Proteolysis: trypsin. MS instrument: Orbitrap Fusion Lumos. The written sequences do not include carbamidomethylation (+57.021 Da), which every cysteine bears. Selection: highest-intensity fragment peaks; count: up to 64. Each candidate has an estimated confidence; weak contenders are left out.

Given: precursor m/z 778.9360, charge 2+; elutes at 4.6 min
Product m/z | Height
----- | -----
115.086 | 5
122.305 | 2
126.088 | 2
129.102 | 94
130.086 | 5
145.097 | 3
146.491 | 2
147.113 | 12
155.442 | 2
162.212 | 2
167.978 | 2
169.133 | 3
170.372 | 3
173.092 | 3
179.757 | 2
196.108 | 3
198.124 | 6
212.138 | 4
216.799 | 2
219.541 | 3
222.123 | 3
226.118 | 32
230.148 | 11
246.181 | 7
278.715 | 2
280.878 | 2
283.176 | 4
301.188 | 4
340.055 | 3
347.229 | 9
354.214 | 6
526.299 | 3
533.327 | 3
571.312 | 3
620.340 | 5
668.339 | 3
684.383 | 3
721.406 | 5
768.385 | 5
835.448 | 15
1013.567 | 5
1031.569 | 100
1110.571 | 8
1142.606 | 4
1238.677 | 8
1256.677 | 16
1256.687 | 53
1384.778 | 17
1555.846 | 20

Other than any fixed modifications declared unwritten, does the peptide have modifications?
Nope.

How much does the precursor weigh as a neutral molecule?
Using (m/z − 1.00728) × 2, the mass is 1555.857 Da.

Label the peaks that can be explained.
129.102 is y1-18 | 130.086 is y1-17 | 145.097 is a2 | 147.113 is y1 | 173.092 is b2 | 198.124 is PQ-28 internal | 212.138 is TK-18 internal | 226.118 is PQ internal | 230.148 is TK internal | 246.181 is y2 | 283.176 is b3-18 | 301.188 is b3 | 347.229 is y3 | 354.214 is KPQ internal | 526.299 is b5 | 533.327 is y5 | 571.312 is y11-18^2 | 620.340 is y12-17^2 | 684.383 is y13-17^2 | 721.406 is y7 | 835.448 is y8 | 1013.567 is y10-18 | 1031.569 is y10 | 1142.606 is y11-17 | 1238.677 is y12-18 | 1256.687 is y12 | 1384.778 is y13

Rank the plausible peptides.
1) ATKPQPVNTSSVTVK: 99%

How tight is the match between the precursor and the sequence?
By calculation the m/z is 778.9358, which means an error of +0.3 ppm.

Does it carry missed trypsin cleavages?
No site was missed.